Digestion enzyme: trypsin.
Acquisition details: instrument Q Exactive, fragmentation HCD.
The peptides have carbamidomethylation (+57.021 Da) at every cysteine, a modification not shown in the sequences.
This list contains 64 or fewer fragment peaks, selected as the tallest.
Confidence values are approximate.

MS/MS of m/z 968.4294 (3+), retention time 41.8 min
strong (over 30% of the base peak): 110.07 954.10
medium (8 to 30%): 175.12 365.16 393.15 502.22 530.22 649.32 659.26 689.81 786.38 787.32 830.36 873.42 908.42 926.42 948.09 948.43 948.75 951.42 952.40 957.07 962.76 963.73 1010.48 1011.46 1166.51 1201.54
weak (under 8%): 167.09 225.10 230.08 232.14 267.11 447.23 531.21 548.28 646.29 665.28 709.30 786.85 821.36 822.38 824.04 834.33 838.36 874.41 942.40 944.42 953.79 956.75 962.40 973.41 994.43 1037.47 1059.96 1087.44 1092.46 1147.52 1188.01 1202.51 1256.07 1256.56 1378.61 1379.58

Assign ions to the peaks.
- y1 +R, 175.12
- y2 +G, 232.14
- y4 +SQ, 447.23
- y5 +T, 548.28
- y6 +T, 649.32
- y7 +H, 786.38
- y8 +S, 873.42
- y9 +H, 1010.48
- y10 +H, 1147.52
- y12(2+) +GS, 646.29
- y13 +S, 1378.61
- y13(2+), 689.81
- y15(2+) +GH, 786.85
- y16(2+) +S, 830.36
- y17(2+) +R, 908.42
- y23(2+), 1256.07
- b4, 393.15
- b5 +H, 530.22
- b6 +E, 659.26
- b7 +Q, 787.32
- b9 +SV, 973.41
- y16-H2O(2+), 821.36
- a4, 365.16
- a5, 502.22
- precursor-H2O(3+), 962.40
- precursor-NH3(3+), 962.76
- internal SH, 225.10
- internal HE, 267.11
- imm. H, 110.07

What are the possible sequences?
(pyro)-QGSHHEQSVDRSGHSGSHHSHTTSQGR
Match confidence: 99%
Other candidates: none close

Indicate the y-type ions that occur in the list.
y1, y2, y4, y5, y6, y7, y8, y9, y10, y12, y13, y15, y16, y17 and y23.